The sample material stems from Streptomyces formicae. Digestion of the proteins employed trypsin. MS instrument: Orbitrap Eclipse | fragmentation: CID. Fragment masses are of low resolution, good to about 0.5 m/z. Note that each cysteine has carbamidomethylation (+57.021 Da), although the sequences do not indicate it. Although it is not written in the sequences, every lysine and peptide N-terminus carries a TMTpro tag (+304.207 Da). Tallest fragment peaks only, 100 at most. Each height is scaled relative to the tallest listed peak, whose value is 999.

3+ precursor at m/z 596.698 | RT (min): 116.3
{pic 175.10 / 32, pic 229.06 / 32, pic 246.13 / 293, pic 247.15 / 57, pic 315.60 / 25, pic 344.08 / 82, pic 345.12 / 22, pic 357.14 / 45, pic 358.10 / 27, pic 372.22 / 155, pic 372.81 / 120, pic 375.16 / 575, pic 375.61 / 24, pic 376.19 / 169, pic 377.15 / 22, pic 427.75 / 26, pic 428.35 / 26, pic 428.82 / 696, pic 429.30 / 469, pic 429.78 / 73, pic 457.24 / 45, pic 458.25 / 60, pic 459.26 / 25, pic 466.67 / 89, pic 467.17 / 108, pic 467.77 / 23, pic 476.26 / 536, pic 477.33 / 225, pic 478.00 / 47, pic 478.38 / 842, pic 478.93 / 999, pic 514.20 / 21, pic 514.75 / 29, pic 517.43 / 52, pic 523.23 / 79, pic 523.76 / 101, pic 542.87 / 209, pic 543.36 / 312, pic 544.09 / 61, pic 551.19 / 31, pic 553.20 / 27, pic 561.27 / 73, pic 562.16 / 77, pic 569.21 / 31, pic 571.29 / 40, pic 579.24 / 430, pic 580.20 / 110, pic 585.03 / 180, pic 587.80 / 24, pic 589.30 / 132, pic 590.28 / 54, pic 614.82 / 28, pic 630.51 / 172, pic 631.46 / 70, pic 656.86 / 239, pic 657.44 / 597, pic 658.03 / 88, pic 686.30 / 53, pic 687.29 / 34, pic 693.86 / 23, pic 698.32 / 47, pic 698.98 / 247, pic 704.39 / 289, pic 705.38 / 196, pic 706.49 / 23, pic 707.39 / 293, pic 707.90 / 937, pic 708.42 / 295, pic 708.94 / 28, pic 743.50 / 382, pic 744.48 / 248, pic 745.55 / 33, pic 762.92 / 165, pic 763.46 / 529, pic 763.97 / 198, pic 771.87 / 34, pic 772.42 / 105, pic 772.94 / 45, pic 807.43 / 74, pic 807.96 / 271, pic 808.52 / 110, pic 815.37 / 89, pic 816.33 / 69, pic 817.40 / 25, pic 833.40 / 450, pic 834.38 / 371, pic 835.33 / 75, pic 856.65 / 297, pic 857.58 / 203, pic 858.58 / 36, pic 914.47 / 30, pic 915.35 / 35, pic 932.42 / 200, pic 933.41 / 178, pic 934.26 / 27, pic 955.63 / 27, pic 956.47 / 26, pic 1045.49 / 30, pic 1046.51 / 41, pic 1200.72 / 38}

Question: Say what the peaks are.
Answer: 175.10 (y1+), 246.13 (y2+), 375.16 (y3+), 476.26 (y4+), 589.30 (y5+), 704.39 (y6+), 833.40 (y7+), 932.42 (y8+), 467.17 (y8++), 1045.49 (y9+), 523.76 (y9++), 517.43 (b2+), 630.51 (b3+), 743.50 (b4+), 856.65 (b5+), 428.82 (b5++), 955.63 (b6+), 478.38 (b6++), 543.36 (b7++), 656.86 (b9++), 707.90 (b10++), 772.42 (b11++), 807.96 (b12++), 357.14 (y3-H2O+), 815.37 (y7-H2O+), 914.47 (y8-H2O+), 477.33 (y4+ isotope), 590.28 (y5+ isotope), 631.46 (b3+ isotope), 857.58 (b5+ isotope)

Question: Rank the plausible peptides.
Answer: LVLLLVEDLTEAR
How sure: secure, 99%

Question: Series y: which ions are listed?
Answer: y1, y2, y3, y4, y5, y6, y7, y8 and y9.

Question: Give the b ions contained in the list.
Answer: b2, b3, b4, b5, b6, b7, b9, b10, b11 and b12.

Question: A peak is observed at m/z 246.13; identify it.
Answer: The peak at m/z 246.13 is y2+: the last 2 residues (AR), charge 1+.